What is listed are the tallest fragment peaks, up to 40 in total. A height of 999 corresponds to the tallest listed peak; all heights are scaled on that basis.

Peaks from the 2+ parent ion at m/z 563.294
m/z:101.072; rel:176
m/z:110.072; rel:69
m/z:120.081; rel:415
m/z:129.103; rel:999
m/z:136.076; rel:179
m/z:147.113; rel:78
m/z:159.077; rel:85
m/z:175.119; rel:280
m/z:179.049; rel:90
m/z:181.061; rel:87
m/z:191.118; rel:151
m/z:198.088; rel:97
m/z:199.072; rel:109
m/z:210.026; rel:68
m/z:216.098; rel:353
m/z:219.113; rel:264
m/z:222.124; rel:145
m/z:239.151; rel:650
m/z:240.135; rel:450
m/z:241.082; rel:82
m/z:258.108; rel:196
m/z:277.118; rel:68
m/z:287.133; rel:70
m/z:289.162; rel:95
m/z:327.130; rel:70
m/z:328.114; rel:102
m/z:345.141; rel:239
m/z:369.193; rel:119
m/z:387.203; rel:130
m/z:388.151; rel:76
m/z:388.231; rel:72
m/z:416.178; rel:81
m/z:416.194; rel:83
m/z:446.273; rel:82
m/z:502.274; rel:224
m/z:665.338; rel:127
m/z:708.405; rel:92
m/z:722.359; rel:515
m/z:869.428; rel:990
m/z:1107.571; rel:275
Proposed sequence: QKFGYNVNR, probability 0.99
Chemical formula: C50H76N16O14
Calculated mass: 1124.5727 Da
From protein: Nucleolar protein 16 (Nop16, Q9CPT5)
Location: 11-19
Species: Mus musculus
Order taken from the database: Q1-K2
Peak labels:
m/z:101.072; rel:176; id:a1
m/z:110.072; rel:69; id:?
m/z:120.081; rel:415; id:immonium F
m/z:129.103; rel:999; id:?
m/z:136.076; rel:179; id:immonium Y
m/z:147.113; rel:78; id:?
m/z:159.077; rel:85; id:?
m/z:175.119; rel:280; id:y1
m/z:179.049; rel:90; id:?
m/z:181.061; rel:87; id:?
m/z:191.118; rel:151; id:?
m/z:198.088; rel:97; id:?
m/z:199.072; rel:109; id:?
m/z:210.026; rel:68; id:?
m/z:216.098; rel:353; id:?
m/z:219.113; rel:264; id:?
m/z:222.124; rel:145; id:b4-H2O^2
m/z:239.151; rel:650; id:b2-H2O
m/z:240.135; rel:450; id:b2-NH3
m/z:241.082; rel:82; id:?
m/z:258.108; rel:196; id:?
m/z:277.118; rel:68; id:?
m/z:287.133; rel:70; id:?
m/z:289.162; rel:95; id:y2
m/z:327.130; rel:70; id:?
m/z:328.114; rel:102; id:?
m/z:345.141; rel:239; id:?
m/z:369.193; rel:119; id:?
m/z:387.203; rel:130; id:b3-NH3
m/z:388.151; rel:76; id:?
m/z:388.231; rel:72; id:y3
m/z:416.178; rel:81; id:?
m/z:416.194; rel:83; id:?
m/z:446.273; rel:82; id:?
m/z:502.274; rel:224; id:y4
m/z:665.338; rel:127; id:y5
m/z:708.405; rel:92; id:?
m/z:722.359; rel:515; id:y6
m/z:869.428; rel:990; id:y7
m/z:1107.571; rel:275; id:?

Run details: The sample was taken from Mus musculus. Cleaved with trypsin. Acquired on Q Exactive HF. Multiply charged fragments may be listed at their singly charged m/z, since the data were charge-deconvoluted.